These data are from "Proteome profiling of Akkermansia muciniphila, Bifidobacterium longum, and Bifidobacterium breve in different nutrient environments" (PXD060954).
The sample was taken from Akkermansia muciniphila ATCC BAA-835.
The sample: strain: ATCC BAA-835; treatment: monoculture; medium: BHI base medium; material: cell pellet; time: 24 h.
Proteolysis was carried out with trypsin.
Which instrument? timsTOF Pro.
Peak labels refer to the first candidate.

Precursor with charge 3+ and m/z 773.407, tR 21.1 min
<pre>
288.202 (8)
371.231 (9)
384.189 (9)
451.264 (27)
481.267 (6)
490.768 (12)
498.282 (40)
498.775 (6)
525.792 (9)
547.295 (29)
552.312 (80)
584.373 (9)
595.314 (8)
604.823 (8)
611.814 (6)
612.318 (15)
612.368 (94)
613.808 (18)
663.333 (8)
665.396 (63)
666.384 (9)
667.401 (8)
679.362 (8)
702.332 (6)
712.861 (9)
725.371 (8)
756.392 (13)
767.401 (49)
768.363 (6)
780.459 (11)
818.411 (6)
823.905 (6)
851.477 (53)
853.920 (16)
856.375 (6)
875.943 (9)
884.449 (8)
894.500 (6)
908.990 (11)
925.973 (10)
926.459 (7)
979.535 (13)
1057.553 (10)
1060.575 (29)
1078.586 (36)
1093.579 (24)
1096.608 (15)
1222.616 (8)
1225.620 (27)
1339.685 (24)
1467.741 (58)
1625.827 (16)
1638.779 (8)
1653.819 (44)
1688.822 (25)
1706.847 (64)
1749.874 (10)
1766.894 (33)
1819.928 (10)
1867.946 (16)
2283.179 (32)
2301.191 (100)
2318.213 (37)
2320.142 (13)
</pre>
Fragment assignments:
* 288.20 = y2+
* 384.19 = internal PANT
* 451.26 = y3+
* 481.27 = y7-H2O++
* 498.28 = b10++
* 547.30 = y8++
* 552.31 = y4+
* 584.37 = a6+
* 611.81 = y9++
* 612.37 = b6+
* 665.40 = y5+
* 712.86 = y11++
* 725.37 = b14-H2O++
* 767.40 = precursor-H2O+++
* 780.46 = b8+
* 818.41 = b15-H2O++
* 851.48 = y6+
* 853.92 = y14++
* 894.50 = b9+
* 925.97 = b17-NH3++
* 979.54 = y7+
* 1078.59 = b11-H2O+
* 1093.58 = y8+
* 1096.61 = b11+
* 1222.62 = y9+
* 1339.69 = b13+
* 1467.74 = b14+
* 1625.83 = a15+
* 1653.82 = b15+
* 1688.82 = y14-H2O+
* 1706.85 = y14+
* 1749.87 = b16-NH3+
* 1766.89 = b16+
* 1819.93 = y15+
* 1867.95 = b17+
* 2318.21 = precursor+
Shortlist:
  KEGAILPANTTENQWLTYIR (prob. 0.99)
Molecular formula: C104H164N28O32
Monoisotopic mass: 2317.2066 Da
Intensity explained: 70%
Backbone bonds with an ion: 13 of 19
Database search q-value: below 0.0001
Source protein: TPR repeat-containing protein (Amuc_1776, B2UMN8)
Position in protein: 661-680
Residues the ladder does not order: K1-I5, P7-A8, I19-R20